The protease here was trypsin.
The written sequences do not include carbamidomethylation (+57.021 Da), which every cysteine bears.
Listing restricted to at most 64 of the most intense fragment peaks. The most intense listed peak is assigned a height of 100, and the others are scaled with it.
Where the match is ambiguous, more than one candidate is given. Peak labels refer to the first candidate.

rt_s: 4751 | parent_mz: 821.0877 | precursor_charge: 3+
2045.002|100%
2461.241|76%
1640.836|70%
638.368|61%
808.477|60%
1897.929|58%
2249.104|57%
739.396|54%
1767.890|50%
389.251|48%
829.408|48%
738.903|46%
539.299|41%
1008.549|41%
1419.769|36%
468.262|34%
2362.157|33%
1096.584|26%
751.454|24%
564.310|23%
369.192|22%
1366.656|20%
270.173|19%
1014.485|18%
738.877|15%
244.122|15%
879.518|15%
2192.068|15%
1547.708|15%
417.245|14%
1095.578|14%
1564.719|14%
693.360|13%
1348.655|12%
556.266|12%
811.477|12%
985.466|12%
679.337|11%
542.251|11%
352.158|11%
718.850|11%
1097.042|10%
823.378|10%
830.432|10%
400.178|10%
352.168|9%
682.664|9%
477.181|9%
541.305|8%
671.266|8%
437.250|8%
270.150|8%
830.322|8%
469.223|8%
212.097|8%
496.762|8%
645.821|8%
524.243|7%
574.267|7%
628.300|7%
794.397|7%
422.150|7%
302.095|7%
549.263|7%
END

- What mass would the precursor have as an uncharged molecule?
  2460.241 Da [(m/z − 1.00728) × 3].

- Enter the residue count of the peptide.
  23 residues.

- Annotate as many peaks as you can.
  y3 +GHR (369.192); y4 +V (468.262); y5 +A (539.299); y5 2+ (270.150); y6 +V (638.368); y7 +I (751.454); y8 +G (808.477); y9 +A (879.518); y10 +E (1008.549); y11 +S (1095.578); y14 +PNL (1419.769); y15 2+ +G (738.903); y18 +EEY (1897.929); y19 +F (2045.002); y20 +F (2192.068); y21 +G (2249.104); y22 +L (2362.157); b4 (417.245); b5 +F (564.310); b6 +E (693.360); b8 +EY (985.466); b12 (1366.656); y3-NH3 (352.168); y19-NH3 2+ (1014.485); b12-H2O (1348.655); b14-H2O (1564.719); a4 (389.251); precursor (2461.241)

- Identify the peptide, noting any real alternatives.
  VLGFFEEYGPNLSEAGIVAVGHR
Posterior probability: 99%
Other candidates: none in contention

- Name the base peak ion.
  m/z: 2045.002 | Ion: y19 | Description: the last 19 residues (FEEYGPNLSEAGIVAVGHR), charge 1+

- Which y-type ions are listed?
  y3, y4, y5, y6, y7, y8, y9, y10, y11, y14, y15, y18, y19, y20, y21 and y22.